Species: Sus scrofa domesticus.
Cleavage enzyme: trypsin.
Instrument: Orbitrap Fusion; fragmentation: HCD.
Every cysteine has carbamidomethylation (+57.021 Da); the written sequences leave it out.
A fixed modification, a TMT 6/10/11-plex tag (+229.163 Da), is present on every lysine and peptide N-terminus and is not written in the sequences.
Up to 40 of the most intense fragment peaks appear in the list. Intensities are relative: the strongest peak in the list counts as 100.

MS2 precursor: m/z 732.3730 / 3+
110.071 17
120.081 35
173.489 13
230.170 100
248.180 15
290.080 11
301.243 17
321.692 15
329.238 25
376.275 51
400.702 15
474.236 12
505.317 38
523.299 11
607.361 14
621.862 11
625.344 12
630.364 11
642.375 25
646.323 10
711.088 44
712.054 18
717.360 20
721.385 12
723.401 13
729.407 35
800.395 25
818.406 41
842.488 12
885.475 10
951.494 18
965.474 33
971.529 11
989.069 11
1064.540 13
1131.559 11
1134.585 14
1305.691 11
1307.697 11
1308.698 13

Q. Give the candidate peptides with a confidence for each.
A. EGETATFVCELSHEK
Chance of being right: 99%

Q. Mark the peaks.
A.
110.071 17 imm(H)
120.081 35 imm(F)
173.489 13 none
230.170 100 tag ion
248.180 15 none
290.080 11 int CE
301.243 17 none
321.692 15 y3++
329.238 25 none
376.275 51 y1+
400.702 15 none
474.236 12 none
505.317 38 y2+
523.299 11 none
607.361 14 none
621.862 11 none
625.344 12 y3-NH3+
630.364 11 none
642.375 25 y3+
646.323 10 b4+
711.088 44 none
712.054 18 none
717.360 20 b5+
721.385 12 none
723.401 13 none
729.407 35 y4+
800.395 25 b6-H2O+
818.406 41 b6+
842.488 12 y5+
885.475 10 none
951.494 18 none
965.474 33 b7+
971.529 11 y6+
989.069 11 none
1064.540 13 b8+
1131.559 11 y7+
1134.585 14 none
1305.691 11 none
1307.697 11 none
1308.698 13 none

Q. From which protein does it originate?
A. Titin (A0A480SN35), residues 6362 to 6376; the same sequence is also encoded elsewhere (other genes: 18).

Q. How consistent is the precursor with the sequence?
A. Error -0.5 ppm vs. calculated m/z 732.3733.